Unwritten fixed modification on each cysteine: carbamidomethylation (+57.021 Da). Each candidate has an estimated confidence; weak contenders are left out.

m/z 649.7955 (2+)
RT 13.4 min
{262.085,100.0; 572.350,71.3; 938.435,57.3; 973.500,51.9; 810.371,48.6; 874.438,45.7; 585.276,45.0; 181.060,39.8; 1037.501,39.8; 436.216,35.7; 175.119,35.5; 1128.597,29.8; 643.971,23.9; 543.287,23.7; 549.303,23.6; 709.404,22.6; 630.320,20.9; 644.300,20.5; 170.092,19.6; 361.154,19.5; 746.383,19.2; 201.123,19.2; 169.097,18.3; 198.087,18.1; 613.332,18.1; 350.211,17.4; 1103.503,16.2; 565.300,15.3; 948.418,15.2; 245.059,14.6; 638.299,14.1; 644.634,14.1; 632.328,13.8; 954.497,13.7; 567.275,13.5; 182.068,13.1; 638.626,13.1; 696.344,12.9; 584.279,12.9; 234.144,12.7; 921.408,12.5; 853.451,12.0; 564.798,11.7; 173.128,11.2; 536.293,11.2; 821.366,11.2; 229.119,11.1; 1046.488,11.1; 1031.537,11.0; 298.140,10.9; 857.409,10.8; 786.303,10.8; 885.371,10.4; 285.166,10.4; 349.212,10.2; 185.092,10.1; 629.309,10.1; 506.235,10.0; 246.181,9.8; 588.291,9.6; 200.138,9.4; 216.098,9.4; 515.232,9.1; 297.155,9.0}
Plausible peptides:
#1 NM(+15.99)VQNM(+15.99)LSSSR [secure]
PTMs: oxidation on M2 and oxidation on M6 | Formula: C49H87N17O20S2 | Calculated mass: 1297.5755 Da | Neutral mass: 1297.576 Da | Residues whose order the peaks leave open: N1-M2
Identified fragments:
175.12 y1
198.09 b2-64
245.06 b2-17
262.09 b2
297.16 b3-64
361.15 b3
436.22 y4
549.30 y5
696.34 y6
746.38 y7-64
810.37 y7
874.44 y8-64
921.41 y8-17
938.44 y8
973.50 y9-64
1037.50 y9
Apparently also in the isolation window: QSLGHGQHGSGSGQSPSPSR/3 at m/z 649.97, with b2 216.10, y5 543.29, y6 630.32, y11 1046.49, y12 1103.50

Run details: The sample was taken from Nicotiana benthamiana. Sample details: material: leaf; treatment: biotin labelling; time: 2 h; extract: streptavidin enrichment of biotinylated proteins. Enzyme: trypsin. Fragmentation was carried out by HCD, with Q Exactive as the instrument.